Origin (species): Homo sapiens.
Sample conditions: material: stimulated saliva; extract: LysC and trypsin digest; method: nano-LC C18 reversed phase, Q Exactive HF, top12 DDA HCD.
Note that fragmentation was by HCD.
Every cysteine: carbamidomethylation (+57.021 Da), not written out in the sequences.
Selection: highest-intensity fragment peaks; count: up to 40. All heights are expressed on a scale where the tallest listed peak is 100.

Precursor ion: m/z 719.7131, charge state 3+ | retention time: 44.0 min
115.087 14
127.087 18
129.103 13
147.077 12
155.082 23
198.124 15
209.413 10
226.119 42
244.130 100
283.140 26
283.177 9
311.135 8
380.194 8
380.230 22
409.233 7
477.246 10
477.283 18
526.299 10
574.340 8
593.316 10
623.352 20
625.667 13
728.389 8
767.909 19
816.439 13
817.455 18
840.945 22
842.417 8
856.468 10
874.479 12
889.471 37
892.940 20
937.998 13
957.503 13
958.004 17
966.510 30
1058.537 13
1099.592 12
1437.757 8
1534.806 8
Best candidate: PQGPPPQGGNKPQGPPPPGKPQ
Confidence in the match: near certain
Formula: C96H149N29O28 | Monoisotopic mass: 2156.1127 Da | Explained intensity: 80% | Measured neutral mass: 2156.117 Da | Residues the ladder does not order: P1-Q2, P6-Q7, G8-K11, P12-Q13, P18-K20
Annotated peaks:
115.087 14 none
127.087 18 internal GP-CO
129.103 13 none
147.077 12 y1
155.082 23 internal GP
198.124 15 a2
209.413 10 none
226.119 42 b2
244.130 100 y2
283.140 26 b3
283.177 9 internal PGK
311.135 8 none
380.194 8 b4
380.230 22 internal PPGK
409.233 7 y8 2+
477.246 10 b5
477.283 18 internal PPPGK
526.299 10 y5
574.340 8 internal PPPPGK
593.316 10 none
623.352 20 y6
625.667 13 y19 3+
728.389 8 y15 2+
767.909 19 none
816.439 13 none
817.455 18 y8
840.945 22 y17 2+
842.417 8 none
856.468 10 none
874.479 12 y9
889.471 37 y18 2+
892.940 20 none
937.998 13 y19 2+
957.503 13 b20 2+
958.004 17 y20-NH3 2+
966.510 30 y20 2+
1058.537 13 b11
1099.592 12 y11
1437.757 8 none
1534.806 8 none